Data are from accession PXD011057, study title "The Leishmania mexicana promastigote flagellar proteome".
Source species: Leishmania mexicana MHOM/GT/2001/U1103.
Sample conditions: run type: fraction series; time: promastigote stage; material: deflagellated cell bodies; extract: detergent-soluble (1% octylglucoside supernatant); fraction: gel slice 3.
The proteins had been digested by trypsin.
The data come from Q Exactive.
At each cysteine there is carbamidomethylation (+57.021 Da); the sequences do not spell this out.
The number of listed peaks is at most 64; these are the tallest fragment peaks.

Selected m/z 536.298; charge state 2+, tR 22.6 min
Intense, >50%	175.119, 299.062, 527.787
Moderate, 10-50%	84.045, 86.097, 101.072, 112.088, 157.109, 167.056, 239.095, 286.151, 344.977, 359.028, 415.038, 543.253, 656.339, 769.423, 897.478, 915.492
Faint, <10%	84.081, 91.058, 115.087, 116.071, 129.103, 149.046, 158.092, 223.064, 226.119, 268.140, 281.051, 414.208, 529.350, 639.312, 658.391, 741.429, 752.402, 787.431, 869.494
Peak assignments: {"y1 +R": 175.119, "y4 +LLQ": 529.350, "y5 +E": 658.391, "y6 +E": 787.431, "y7 +Q": 915.492, "b3 +RQE": 414.208, "b4 +E": 543.253, "b5 +L": 656.339, "b6 +L": 769.423, "b7 +Q": 897.478, "y1-H2O": 157.109, "y1-NH3": 158.092, "y2-NH3": 286.151, "b2-NH3": 268.140, "b5-NH3": 639.312, "b6-NH3": 752.402, "a6": 741.429, "parent-NH3++": 527.787, "imm(E-H2O)": 84.045, "imm(L/I)": 86.097, "imm(Q)": 101.072, "imm(R-NH3)": 112.088}
Top candidate: RQEELLQR [near certain]
Mods: none
Formula: C44H78N16O15
Theoretical neutral mass: 1070.5833 Da
Backbone bonds with an ion: 7 of 7
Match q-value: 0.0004
Taxon: Leishmania mexicana